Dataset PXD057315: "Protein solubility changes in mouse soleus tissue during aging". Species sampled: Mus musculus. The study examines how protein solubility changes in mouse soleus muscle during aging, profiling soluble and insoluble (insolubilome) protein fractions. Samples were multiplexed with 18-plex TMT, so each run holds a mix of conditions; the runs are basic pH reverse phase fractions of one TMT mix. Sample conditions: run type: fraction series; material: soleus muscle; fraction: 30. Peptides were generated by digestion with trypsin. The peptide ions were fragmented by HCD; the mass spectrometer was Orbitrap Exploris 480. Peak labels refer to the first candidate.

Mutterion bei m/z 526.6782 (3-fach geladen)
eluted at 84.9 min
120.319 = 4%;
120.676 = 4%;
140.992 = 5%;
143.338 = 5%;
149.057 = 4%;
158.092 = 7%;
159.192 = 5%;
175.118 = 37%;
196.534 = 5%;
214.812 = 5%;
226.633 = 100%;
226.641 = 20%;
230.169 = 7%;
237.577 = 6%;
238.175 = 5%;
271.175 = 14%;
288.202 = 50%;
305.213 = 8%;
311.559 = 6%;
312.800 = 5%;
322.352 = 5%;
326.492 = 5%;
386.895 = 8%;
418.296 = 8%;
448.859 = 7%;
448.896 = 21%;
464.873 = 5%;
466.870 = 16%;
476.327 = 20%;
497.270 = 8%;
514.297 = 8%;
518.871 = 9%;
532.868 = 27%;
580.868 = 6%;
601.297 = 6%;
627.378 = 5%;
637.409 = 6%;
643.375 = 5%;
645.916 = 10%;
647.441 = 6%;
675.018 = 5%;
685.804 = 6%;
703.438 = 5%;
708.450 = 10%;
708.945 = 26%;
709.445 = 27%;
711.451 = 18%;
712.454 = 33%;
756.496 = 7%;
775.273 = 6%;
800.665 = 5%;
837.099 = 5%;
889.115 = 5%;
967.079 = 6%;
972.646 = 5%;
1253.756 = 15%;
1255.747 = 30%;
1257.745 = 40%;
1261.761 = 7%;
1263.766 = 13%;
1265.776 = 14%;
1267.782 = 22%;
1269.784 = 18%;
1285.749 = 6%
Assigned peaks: y1-NH3 at 158.09, y1 at 175.12, y2-NH3 at 271.18, y2 at 288.20, whole tag at 305.21, b1 at 418.30, b3²⁺ at 476.33, y4-NH3 at 497.27, y4 at 514.30, b4²⁺ at 532.87, y7²⁺ at 580.87, y5 at 627.38, b6²⁺ at 645.92, int TK[+304.2071]L at 647.44
What it could be:
1. [+304.2071]-ITK[+304.2071]LPELR (30%)
2. [+304.2071]-LTK[+304.2071]LPEIR (30%)
3. [+304.2071]-ITK[+304.2071]IPELR (30%)
The sequence fits with Ile and with Leu.